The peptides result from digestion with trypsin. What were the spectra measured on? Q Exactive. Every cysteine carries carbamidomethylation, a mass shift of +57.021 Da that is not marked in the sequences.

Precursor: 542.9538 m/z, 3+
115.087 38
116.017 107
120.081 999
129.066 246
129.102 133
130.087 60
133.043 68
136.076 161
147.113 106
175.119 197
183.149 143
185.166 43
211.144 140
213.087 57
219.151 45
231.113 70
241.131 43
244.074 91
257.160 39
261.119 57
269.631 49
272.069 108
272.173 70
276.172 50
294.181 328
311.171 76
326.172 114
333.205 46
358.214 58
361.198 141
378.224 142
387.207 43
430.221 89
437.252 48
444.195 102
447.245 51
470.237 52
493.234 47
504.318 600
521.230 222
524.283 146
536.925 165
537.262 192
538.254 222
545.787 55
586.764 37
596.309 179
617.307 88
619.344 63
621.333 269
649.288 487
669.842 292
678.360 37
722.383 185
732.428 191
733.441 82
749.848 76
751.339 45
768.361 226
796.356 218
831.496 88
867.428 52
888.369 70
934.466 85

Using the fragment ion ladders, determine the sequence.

Taking the precursor at m/z 542.9538 with its charge of 3+, we get a neutral mass of 1625.840 Da.

y ladder, starting at 19.018 for water plus a proton, read from the C-terminus:
y1 147.113: +128.095 = K
y2 294.181: +147.068 = F
y4 504.318: +210.137 = tentatively L/I + P, order unknown
y5 619.344: +115.026 = D
y6 732.428: +113.084 = L/I
y7 831.496: +99.068 = V
From the end of the y ladder to the whole peptide (MH+): 795.35 = a gap, not read here

b ladder, starting at 1.007 for a proton, read from the N-terminus:
b? 361.198: +360.191 = a gap, not read here
b? 521.230: +160.032 = C(+57.02)
b? 649.288: +128.058 = Q
b? 796.356: +147.068 = F

That gives [360.191]CQFVLD[210.137]FK; these steps do not settle the rest. Read L as L or I.

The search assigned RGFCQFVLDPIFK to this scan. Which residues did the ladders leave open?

360.191: RGF, 360.191 by calculation
210.137: PI, 210.137 by calculation
Calculated mass 1625.839 Da; observed 1625.840 Da.

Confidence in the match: 99%
Explained peaks: 120.081 (imm. F) | 129.102 (y1-H2O) | 130.087 (y1-NH3) | 133.043 (imm. C(cam)) | 147.113 (y1) | 183.149 (PI-CO internal) | 211.144 (PI internal) | 213.087 (DP internal) | 261.119 (b4^2+) | 276.172 (y2-H2O) | 294.181 (y2) | 326.172 (LDP internal) | 333.205 (a3) | 358.214 (PIF internal) | 361.198 (b3) | 493.234 (a4) | 504.318 (y4) | 521.230 (b4) | 619.344 (y5) | 649.288 (b5) | 732.428 (y6) | 768.361 (a6) | 796.356 (b6) | 831.496 (y7)
Looks chimeric with: QCFTRPDTPSYVR, charge 3, m/z 542.93; its peaks: 175.119 (y1) | 437.252 (y3) | 524.283 (y4) | 621.333 (y5) | 722.383 (y6) | 934.466 (y8)